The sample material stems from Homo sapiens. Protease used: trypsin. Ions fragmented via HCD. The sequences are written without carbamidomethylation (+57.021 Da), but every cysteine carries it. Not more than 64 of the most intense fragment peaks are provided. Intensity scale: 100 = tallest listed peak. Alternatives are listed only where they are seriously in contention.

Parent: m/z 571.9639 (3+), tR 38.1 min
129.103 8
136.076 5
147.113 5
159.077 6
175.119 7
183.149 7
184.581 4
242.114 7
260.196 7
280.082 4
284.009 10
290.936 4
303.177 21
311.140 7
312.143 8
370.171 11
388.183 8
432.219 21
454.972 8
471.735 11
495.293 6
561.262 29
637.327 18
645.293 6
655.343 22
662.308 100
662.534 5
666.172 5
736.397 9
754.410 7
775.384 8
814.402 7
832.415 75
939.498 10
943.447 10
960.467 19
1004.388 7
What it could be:
* TGTQPLGVQGLTEEQR 99%
Chemical formula: C71H120N22O27
Calculated monoisotopic mass: 1712.8693 Da
Share of listed intensity explained: 82%
Backbone bonds with an ion: 11 of 15
Stretches of unproven order: T1-G2, T3-Q4, P5-G7
Assigned peaks:
129.103 8 unknown
136.076 5 unknown
147.113 5 unknown
159.077 6 b_2
175.119 7 y_1
183.149 7 unknown
184.581 4 unknown
242.114 7 b_3-18
260.196 7 unknown
280.082 4 unknown
284.009 10 unknown
290.936 4 unknown
303.177 21 y_2
311.140 7 unknown
312.143 8 unknown
370.171 11 b_4-18
388.183 8 b_4
432.219 21 y_3
454.972 8 unknown
471.735 11 y_8-18^2
495.293 6 int PLGVQ
561.262 29 y_4
637.327 18 b_7-18
645.293 6 y_5-17
655.343 22 b_7
662.308 100 y_5
662.534 5 unknown
666.172 5 unknown
736.397 9 b_8-18
754.410 7 b_8
775.384 8 y_6
814.402 7 y_7-18
832.415 75 y_7
939.498 10 b_10
943.447 10 y_8-17
960.467 19 y_8
1004.388 7 unknown